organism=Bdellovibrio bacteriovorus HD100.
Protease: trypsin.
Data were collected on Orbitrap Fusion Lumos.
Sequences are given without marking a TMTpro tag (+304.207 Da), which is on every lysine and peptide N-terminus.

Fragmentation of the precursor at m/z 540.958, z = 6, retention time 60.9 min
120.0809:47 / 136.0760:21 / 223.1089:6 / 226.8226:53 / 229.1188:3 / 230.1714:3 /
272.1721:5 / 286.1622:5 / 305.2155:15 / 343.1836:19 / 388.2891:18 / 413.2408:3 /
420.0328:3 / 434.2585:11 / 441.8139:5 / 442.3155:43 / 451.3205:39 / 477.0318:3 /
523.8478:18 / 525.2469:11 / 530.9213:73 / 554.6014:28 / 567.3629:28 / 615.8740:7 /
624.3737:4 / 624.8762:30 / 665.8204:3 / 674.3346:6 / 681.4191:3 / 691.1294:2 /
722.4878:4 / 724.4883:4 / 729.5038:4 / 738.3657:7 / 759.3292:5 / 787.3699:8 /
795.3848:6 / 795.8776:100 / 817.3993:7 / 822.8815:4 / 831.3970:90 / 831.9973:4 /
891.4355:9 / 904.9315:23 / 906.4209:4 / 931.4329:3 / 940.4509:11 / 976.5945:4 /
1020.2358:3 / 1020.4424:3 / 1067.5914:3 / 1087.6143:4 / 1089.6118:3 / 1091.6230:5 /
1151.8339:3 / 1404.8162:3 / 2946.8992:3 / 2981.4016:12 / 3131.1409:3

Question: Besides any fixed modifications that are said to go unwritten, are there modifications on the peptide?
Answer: No, there is none to report.

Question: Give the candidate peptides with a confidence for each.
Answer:
#1 EHNFTREEQDAFAIDSYKK | very strong, 99%

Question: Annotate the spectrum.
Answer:
y(1): 451.3205
y(2)++: 442.3155
y(3)++: 523.8478
y(4)++: 567.3629
y(5)++: 624.8762
y(6)++: 681.4191
b(1): 434.2585
b(2)++: 286.1622
b(3)++: 343.1836
b(8)++: 674.3346
b(9)++: 738.3657
b(10)++: 795.8776
b(10)+++: 530.9213
b(11)++: 831.3970
b(11)+++: 554.6014
b(12)++: 904.9315
b(13)++: 940.4509
y(5)-H2O++: 615.8740
b(8)-NH3++: 665.8204
b(10)-NH3++: 787.3699
b(11)-NH3++: 822.8815
internal-ID: 229.1188
imm(F): 120.0809
imm(Y): 136.0760
whole tag: 305.2155

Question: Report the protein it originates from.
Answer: Probable acetyl-CoA acetyltransferase (Bd2095, Q6MLB9), residues 167 to 185.